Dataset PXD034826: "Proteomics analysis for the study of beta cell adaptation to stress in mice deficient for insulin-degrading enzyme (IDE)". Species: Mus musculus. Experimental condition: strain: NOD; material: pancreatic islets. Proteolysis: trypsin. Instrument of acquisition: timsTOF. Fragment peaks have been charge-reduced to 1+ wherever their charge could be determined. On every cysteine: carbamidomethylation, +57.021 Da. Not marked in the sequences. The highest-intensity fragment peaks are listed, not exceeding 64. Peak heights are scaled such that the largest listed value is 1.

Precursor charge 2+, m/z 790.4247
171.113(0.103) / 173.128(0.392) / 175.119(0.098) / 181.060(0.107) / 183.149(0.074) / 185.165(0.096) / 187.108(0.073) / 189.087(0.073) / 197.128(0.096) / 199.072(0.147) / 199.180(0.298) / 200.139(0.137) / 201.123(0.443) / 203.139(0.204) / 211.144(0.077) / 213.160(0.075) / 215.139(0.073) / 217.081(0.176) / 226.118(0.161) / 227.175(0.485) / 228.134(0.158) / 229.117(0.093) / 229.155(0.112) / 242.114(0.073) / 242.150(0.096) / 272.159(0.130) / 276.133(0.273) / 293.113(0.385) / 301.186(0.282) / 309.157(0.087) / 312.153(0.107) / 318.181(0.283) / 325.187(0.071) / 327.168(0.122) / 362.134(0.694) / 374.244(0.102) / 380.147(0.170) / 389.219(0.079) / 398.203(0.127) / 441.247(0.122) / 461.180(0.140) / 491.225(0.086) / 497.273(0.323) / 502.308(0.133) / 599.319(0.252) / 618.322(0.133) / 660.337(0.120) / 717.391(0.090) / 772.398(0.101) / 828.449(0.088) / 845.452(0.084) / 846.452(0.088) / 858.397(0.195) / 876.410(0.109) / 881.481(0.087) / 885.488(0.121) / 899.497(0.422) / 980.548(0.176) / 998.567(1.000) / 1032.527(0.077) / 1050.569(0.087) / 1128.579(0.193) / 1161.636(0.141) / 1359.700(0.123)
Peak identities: y2 at 203.139; b2 at 227.175; b3 at 374.244; b8 at 899.497; b9 at 998.567; b10 at 1161.636; y3-H2O at 272.159; b8-H2O at 881.481; b9-H2O at 980.548; b12-H2O at 1359.700; a2 at 199.180; int PQT-H2O at 309.157; int PQT at 327.168; int YES-H2O at 362.134; int YES at 380.147; int LFQ at 389.219; int PQTA at 398.203; int PQTAV at 497.273; int PQTAVY at 660.337
Rank 1: ILFQPQTAVYESLA
Confidence in the match: confident
Next best: -
Elemental formula: C74H114N16O22
Calculated mass: 1578.8294 Da
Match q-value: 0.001
Specificity: one end was not made by the enzyme